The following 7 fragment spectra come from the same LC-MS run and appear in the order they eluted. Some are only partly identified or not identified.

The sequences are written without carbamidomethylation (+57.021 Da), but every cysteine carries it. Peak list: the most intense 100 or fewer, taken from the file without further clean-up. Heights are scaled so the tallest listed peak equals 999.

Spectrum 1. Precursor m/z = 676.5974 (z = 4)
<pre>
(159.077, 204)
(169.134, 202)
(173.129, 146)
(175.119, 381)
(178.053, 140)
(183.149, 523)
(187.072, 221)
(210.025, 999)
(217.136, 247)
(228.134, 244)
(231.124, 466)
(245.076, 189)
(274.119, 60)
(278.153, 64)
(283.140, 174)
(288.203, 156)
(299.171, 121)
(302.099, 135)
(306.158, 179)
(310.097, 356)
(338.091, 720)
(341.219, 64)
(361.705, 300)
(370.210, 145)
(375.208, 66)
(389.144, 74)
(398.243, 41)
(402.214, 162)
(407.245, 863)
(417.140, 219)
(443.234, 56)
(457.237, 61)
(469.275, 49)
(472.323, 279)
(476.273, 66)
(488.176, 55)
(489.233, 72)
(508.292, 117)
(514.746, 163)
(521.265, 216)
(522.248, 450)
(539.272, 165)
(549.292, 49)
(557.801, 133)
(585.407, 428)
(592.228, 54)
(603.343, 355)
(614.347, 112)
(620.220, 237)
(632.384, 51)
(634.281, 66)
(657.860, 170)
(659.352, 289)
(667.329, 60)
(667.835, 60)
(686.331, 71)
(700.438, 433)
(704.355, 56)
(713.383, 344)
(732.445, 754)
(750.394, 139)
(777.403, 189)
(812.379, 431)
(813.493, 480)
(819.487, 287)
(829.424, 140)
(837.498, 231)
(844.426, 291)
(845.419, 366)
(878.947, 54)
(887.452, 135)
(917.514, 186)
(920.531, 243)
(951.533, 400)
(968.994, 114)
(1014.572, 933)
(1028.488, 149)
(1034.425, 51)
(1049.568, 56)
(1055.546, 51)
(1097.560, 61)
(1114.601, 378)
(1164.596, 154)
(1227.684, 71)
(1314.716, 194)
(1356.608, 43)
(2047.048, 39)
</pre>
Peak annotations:
y1: 175.119
y2: 288.203
y4: 472.323
y5: 585.407
y6: 700.438
y7: 837.498
y8: 951.533
y8 2+: 476.273
y9: 1114.601
y9 2+: 557.801
y10: 1227.684
y10 2+: 614.347
y11: 1314.716
y11 2+: 657.860
y7-H2O: 819.487
y9-NH3 2+: 549.292
y12-NH3 2+: 713.383
y13-NH3 2+: 777.403
b2-H2O: 274.119
b3-H2O: 402.214
b4-H2O: 539.272
b6-NH3: 750.394
b6-H2O 2+: 375.208
b7-NH3 2+: 457.237
b8-NH3: 1028.488
b8-NH3 2+: 514.746
internal PLYD: 489.233
Peptide call: QYKHPLYDSQQSLYNHDIALLR with an M+1 precursor (confidence 0.95)
Modified residues: none; Formula: C122H184N34O36; Cleavages seen: 10 of 21; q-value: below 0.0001; Protein: Coagulation factor IX (f9a, A0A1S3STQ4); Position in protein: 323-344

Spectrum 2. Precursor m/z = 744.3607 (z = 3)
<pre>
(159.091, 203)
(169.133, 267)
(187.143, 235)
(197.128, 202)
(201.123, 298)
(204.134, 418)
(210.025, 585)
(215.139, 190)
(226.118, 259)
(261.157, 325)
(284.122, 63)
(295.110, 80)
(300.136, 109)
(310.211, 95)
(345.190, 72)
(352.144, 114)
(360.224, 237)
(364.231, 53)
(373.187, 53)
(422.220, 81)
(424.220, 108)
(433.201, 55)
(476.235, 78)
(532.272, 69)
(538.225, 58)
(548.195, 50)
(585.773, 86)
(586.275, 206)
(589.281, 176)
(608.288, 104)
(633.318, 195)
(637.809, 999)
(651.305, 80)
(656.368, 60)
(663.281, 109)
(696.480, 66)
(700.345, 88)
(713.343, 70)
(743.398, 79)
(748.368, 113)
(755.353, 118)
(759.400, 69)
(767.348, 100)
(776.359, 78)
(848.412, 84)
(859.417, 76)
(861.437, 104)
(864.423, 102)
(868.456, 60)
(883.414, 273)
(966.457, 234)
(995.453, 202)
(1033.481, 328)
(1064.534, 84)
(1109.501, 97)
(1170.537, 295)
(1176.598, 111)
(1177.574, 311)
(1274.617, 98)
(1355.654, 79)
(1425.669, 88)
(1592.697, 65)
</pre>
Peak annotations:
y2: 204.134
y4: 360.224
y6: 532.272
y7: 633.318
y9: 861.437
y11: 1033.481
y12: 1170.537
y12 2+: 585.773
y15 2+: 713.343
y22 3+: 700.345
b3: 300.136
y9-H2O 2+: 422.220
internal PAG: 226.118
internal PAGF: 373.187
y12 2+ isotope: 586.275
Peptide call: MPAGFGMIAALHGDLDTGDGVGK with an M+1 precursor (confidence 0.90)
Modified residues: none; Formula: C96H152N26O31S2; Cleavages seen: 10 of 22; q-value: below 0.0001; Protein: Nidogen-1 isoform X1 (nid1a, A0ABM3DHB9); Position in protein: 91-113

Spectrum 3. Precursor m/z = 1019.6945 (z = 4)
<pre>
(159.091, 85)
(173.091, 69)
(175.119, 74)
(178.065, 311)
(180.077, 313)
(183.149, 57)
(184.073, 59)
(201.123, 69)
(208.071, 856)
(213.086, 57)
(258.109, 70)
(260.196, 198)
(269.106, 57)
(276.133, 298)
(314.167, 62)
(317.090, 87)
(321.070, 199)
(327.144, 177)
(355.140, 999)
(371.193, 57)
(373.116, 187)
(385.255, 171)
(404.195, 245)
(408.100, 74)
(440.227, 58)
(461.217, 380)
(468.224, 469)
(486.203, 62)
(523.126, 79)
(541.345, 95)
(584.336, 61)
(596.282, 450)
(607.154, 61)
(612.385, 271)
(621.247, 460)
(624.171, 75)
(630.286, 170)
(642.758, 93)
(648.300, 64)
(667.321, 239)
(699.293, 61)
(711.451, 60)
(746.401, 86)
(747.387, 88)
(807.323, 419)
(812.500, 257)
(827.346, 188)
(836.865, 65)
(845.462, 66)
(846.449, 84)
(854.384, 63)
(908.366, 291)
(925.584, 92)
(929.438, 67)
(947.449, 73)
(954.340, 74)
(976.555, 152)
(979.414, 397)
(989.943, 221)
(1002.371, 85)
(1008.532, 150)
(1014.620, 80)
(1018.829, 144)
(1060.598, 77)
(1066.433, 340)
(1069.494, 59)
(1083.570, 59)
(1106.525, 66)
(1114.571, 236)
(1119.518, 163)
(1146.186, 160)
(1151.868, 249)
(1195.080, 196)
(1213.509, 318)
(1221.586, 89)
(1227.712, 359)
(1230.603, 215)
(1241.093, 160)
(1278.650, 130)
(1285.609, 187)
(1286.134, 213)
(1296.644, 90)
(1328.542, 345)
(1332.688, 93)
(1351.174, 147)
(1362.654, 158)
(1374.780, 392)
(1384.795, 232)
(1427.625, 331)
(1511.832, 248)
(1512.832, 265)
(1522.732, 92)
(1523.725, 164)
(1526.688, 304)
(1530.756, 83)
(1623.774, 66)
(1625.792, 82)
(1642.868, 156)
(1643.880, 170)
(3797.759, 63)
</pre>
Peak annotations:
y2: 260.196
y6: 747.387
y7: 846.449
y9: 1060.598
y13: 1523.725
b2: 321.070
b3: 408.100
b4: 523.126
b5: 624.171
b16 2+: 954.340
b17-NH3 2+: 1002.371
Peptide call: CCSDTPPEDCERDVADLFQSAVCSSETLVEKN[+0.9840]DLK (confidence 0.75) / something unlisted (confidence 0.25)

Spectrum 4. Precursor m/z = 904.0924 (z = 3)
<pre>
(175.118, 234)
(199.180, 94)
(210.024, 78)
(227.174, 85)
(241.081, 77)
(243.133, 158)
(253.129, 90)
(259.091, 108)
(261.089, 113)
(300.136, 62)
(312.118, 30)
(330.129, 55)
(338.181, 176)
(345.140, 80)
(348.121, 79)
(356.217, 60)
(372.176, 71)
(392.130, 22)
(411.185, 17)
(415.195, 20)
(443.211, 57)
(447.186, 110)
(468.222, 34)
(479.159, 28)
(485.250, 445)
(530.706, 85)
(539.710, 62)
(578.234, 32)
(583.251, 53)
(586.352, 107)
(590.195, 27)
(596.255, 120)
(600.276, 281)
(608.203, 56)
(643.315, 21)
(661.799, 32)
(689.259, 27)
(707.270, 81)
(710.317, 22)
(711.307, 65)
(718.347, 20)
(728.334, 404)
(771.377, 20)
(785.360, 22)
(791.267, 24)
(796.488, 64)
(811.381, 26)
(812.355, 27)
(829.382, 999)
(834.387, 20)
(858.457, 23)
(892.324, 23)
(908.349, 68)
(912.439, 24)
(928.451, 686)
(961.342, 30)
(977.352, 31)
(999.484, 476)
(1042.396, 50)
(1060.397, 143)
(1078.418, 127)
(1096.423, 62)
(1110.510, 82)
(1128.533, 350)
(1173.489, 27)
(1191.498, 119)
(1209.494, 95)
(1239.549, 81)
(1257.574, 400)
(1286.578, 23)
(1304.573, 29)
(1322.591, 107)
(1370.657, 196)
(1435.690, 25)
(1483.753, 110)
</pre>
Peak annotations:
y1: 175.118
y2: 338.181
y3: 485.250
y4: 600.276
y5: 728.334
y6: 829.382
y6 2+: 415.195
y7: 928.451
y8: 999.484
y9: 1128.533
y10: 1257.574
y11: 1370.657
y12: 1483.753
b4: 447.186
y3-NH3: 468.222
y4-NH3: 583.251
y5-NH3: 711.307
y6-NH3: 812.355
y9-H2O: 1110.510
b3-H2O: 300.136
internal IL-CO: 199.180
internal IL: 227.174
internal EE-H2O: 241.081
internal LE: 243.133
internal EE: 259.091
internal ME: 261.089
internal EEA-H2O: 312.118
internal EEA: 330.129
internal TQD: 345.140
internal SME: 348.121
internal LLE: 356.217
internal LEE: 372.176
internal LEEA: 443.211
Peptide call: VSMEM[+15.9949]EGGSSTILLEEAVTQDFYR with an M+2 precursor (confidence 0.98)
Modified residues: oxidation on M5; Formula: C115H182N28O43S2; Cleavages seen: 13 of 23; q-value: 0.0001; Protein: Alpha-2-macroglobulin (LOC106580937, A0ABM3DLD8); Position in protein: 62-85

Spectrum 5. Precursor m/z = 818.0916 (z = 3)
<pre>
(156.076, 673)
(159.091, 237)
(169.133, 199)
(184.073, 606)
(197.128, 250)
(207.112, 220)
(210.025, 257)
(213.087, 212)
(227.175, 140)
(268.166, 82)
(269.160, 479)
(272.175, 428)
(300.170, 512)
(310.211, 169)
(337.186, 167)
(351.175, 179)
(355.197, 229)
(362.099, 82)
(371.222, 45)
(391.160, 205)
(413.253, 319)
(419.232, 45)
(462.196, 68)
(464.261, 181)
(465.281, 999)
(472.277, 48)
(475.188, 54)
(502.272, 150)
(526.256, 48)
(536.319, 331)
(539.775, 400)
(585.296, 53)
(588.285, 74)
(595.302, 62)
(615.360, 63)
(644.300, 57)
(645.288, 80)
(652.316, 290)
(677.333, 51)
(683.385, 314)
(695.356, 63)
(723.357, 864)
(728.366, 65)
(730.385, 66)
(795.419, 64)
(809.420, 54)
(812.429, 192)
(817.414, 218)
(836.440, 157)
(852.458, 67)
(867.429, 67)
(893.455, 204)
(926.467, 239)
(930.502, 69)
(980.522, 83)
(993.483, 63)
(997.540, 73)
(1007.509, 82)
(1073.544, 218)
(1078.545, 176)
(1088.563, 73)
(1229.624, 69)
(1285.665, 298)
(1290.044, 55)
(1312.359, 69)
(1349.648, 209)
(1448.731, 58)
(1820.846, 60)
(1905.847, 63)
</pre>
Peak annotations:
y1: 156.076
y2: 269.160
y4: 465.281
y5: 536.319
y6: 683.385
y7: 812.429
y8: 926.467
y9: 1073.544
y13 2+: 728.366
b2: 300.170
b3: 413.253
b8: 997.540
b7-NH3: 852.458
b8-NH3: 980.522
a2: 272.175
internal PV-CO: 169.133
internal PV: 197.128
internal PD: 213.087
internal LI: 227.175
internal APV: 268.166
internal PVI: 310.211
internal FNE: 391.160
internal NEFA: 462.196
internal PDGIFN: 644.300
Imm-W: 159.091
Peptide call: WLILNTQQPDGIFNEFAPVIH (confidence 0.99)
Modified residues: none; Formula: C116H170N28O31; Cleavages seen: 11 of 20; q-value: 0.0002

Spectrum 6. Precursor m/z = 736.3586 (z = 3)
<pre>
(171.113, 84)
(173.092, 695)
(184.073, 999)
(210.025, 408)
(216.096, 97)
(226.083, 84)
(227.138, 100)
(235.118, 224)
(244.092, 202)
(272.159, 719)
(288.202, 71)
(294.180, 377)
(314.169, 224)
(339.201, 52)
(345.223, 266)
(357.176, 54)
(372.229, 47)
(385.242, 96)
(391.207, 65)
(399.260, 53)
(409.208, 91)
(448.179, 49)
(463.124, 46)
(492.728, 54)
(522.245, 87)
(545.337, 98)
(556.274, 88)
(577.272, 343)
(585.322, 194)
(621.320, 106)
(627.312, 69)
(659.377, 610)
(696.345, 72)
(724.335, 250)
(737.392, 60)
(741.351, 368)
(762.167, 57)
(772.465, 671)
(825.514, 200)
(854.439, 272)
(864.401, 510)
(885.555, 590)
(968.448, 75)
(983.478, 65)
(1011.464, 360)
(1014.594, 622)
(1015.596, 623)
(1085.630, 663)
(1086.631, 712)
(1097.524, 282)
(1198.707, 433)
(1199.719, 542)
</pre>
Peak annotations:
y2: 294.180
y3: 409.208
y4: 556.274
y5: 627.312
y6: 741.351
y7: 854.439
y8: 983.478
y9: 1097.524
b4: 522.245
b5: 621.320
b7: 864.401
b8: 1011.464
y6-NH3: 724.335
internal NEL: 357.176
internal NAFD: 448.179
internal PHVNE: 577.272
Peptide call: [+43.0058]-IMPHVNEFVNELNAFDFK (confidence 0.75) / something unlisted (confidence 0.25)

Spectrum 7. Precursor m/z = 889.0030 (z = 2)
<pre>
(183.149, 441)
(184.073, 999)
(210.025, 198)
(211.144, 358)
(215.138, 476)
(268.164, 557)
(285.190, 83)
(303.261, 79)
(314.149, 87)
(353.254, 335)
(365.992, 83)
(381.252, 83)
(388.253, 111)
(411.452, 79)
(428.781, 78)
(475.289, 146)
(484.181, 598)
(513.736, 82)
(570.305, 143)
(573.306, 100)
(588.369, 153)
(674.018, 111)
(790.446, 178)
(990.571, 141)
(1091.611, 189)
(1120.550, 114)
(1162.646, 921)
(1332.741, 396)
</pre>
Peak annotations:
y4: 388.253
y5: 475.289
y6: 588.369
y8: 790.446
y10: 990.571
y11: 1091.611
y12: 1162.646
y14: 1332.741
y12-NH3 2+: 573.306
b3-H2O: 314.149
internal PLG: 268.164
Peptide call: FSPLGIATSLAMLSLGAK (confidence 0.90)
Modified residues: none; Formula: C81H137N19O23S; Cleavages seen: 8 of 17; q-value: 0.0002; Protein: Alpha-1-antitrypsin homolog (LOC106608112, A0A1S3SAE4); Position in protein: 86-103

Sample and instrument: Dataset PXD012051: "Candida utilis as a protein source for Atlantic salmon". This sample is of Salmo salar origin. Enzyme used for proteolysis: trypsin. MS instrument: Q Exactive.